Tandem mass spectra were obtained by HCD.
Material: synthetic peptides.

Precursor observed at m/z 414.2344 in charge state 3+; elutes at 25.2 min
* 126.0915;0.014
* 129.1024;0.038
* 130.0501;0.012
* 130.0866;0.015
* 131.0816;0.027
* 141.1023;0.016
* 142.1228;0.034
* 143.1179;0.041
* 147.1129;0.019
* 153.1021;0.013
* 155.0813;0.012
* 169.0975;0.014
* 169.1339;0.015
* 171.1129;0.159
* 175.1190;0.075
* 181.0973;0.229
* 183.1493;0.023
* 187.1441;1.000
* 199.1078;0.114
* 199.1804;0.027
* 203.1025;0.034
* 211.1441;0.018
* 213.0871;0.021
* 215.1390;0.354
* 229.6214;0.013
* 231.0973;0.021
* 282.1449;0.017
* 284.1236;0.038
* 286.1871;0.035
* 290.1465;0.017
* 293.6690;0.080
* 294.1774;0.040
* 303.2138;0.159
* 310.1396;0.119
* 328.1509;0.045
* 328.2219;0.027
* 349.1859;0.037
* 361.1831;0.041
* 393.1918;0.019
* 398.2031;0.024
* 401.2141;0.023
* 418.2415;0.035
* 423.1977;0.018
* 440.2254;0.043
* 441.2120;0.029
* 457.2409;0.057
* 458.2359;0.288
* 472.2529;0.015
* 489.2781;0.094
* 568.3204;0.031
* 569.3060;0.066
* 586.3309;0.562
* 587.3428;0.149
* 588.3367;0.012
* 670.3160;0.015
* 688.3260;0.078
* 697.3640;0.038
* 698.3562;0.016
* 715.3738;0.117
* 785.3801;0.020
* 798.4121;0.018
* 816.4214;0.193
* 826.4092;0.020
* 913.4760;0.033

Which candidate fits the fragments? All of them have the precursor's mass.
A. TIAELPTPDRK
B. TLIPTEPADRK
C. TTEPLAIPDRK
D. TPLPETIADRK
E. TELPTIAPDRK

TLIPTEPADRK, option B.

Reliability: near certain, 99%
Fragment assignments:
  147.11 y1 +K
  303.21 y2 +R
  418.24 y3 +D
  489.28 y4 +A
  586.33 y5 +P
  293.67 y5++
  715.37 y6 +E
  816.42 y7 +T
  913.48 y8 +P
  457.24 y8++
  215.14 b2 +TL
  328.22 b3 +I
  129.10 y1-H2O
  130.09 y1-NH3
  286.19 y2-NH3
  401.21 y3-NH3
  472.25 y4-NH3
  568.32 y5-H2O
  569.31 y5-NH3
  697.36 y6-H2O
  349.19 y6-H2O++
  798.41 y7-H2O
  187.14 a2
  141.10 internal-PA-CO
  169.10 internal-PA
  171.11 internal-PT-CO
  181.10 internal-PT-H2O
  183.15 internal-IP-CO
  199.11 internal-PT
  203.10 internal-TE-CO
  211.14 internal-IP
  213.09 internal-TE-H2O
  231.10 internal-TE
  284.12 internal-PAD
  310.14 internal-PTE-H2O
  328.15 internal-PTE
  440.23 internal-PADR